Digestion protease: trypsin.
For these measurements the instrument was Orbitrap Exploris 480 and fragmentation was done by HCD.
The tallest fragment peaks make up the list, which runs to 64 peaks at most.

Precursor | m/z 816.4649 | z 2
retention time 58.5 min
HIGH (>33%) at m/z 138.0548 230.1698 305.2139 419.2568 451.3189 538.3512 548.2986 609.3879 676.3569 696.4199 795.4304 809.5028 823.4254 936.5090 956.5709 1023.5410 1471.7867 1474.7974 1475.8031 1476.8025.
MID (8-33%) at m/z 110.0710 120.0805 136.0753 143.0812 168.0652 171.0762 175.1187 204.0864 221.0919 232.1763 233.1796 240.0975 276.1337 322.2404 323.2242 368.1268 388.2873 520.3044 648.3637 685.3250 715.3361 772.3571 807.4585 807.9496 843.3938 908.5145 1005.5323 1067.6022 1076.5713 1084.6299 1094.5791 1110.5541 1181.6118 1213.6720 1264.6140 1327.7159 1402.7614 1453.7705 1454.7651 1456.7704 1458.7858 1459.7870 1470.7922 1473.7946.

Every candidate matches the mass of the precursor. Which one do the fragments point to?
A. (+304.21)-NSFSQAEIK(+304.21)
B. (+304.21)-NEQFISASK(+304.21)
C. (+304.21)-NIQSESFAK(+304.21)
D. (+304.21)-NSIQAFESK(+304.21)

B. Ion types: b and y; matched: 4 for A, 16 for B, 5 for C and 6 for D.

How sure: very strong, 99%
Matched peaks: {"451.3189": "y1", "538.3512": "y2", "609.3879": "y3", "696.4199": "y4", "809.5028": "y5", "956.5709": "y6", "1084.6299": "y7", "1213.6720": "y8", "419.2568": "b1", "548.2986": "b2", "676.3569": "b3", "823.4254": "b4", "936.5090": "b5", "1023.5410": "b6", "1094.5791": "b7", "1181.6118": "b8", "1067.6022": "y7-NH3", "1005.5323": "b6-H2O", "1076.5713": "b7-H2O", "520.3044": "a2", "648.3637": "a3", "795.4304": "a4", "908.5145": "a5", "807.4585": "p-H2O^2", "807.9496": "p-NH3^2", "276.1337": "internal QF", "120.0805": "F immonium", "305.2139": "cleaved tag"}